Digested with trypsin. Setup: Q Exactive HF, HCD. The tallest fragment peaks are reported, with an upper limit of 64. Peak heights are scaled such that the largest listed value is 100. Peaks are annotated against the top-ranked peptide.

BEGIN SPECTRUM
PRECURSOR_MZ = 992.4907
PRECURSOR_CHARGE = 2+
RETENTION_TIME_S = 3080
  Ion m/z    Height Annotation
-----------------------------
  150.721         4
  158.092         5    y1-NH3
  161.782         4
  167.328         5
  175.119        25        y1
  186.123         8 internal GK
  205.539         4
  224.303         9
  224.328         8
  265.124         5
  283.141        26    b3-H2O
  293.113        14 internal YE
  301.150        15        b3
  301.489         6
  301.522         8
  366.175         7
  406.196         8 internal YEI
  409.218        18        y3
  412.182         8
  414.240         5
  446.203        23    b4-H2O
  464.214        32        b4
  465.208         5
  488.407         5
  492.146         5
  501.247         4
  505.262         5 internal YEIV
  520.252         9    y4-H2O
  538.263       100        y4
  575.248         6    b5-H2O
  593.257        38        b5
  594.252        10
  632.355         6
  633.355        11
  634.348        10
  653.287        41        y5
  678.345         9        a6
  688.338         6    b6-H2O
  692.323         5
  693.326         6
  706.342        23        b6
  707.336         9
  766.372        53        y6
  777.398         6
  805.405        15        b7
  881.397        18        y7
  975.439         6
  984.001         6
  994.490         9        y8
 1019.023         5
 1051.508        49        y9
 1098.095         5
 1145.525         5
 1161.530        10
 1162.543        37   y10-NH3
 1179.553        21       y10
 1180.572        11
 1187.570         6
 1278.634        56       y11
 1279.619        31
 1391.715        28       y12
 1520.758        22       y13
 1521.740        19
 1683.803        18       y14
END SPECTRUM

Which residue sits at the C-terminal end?
R, that is, arginine.

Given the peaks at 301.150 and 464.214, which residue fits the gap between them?
For a gap of 163.064, the match is tyrosine (Y), with residue mass 163.063.

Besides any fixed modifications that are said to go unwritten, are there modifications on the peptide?
Yes. On the peptide: deamidation on N13.

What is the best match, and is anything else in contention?
DGKYEIVQGLDIN(+0.98)EFSR
Assignment confidence: near certain, 99%

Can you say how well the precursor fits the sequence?
+4.2 ppm, based on a calculated m/z of 992.4865.

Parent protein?
Malate dehydrogenase (mdh, A0ABY6IAB7), residues 290 to 306.